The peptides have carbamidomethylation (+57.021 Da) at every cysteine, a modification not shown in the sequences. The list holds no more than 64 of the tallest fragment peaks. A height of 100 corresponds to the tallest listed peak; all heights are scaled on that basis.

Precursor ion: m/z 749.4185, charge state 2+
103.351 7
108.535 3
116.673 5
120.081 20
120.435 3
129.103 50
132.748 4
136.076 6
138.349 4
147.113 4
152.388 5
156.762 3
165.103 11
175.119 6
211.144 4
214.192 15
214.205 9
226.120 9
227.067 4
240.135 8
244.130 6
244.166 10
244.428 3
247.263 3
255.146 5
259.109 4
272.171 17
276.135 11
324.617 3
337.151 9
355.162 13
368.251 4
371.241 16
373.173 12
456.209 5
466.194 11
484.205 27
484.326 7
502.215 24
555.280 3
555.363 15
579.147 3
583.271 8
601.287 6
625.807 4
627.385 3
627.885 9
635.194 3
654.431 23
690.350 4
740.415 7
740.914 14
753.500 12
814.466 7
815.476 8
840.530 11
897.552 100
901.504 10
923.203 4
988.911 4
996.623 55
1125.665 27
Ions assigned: 175.119 is y1, 227.067 is b2-18, 244.130 is DK internal, 255.146 is y2-17, 272.171 is y2, 355.162 is b3-18, 371.241 is y3, 373.173 is b3, 484.205 is b4-18, 484.326 is y4, 502.215 is b4, 555.363 is y5, 583.271 is b5-18, 601.287 is b5, 627.385 is y12^2, 654.431 is y6, 740.415 is precursor-18^2, 753.500 is y7, 840.530 is y8, 897.552 is y9, 996.623 is y10, 1125.665 is y11
Best hit: EDKEVGSVVAIVPR
Certainty: secure
Close rivals: none close
Modified residues: none | Calculated mass: 1496.8199 Da | Bond coverage: 12 of 13 | Measured neutral mass: 1496.822 Da | Residues whose order the peaks leave open: E1-D2

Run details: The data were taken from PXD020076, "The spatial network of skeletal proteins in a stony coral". Sample species: Stylophora pistillata. Sample conditions: material: skeleton (cleaned skeletal powder); treatment: BS3 cross-linking; extract: EDTA-soluble skeletal organic matrix. Digestion was done with trypsin. Measured on Q Exactive HF.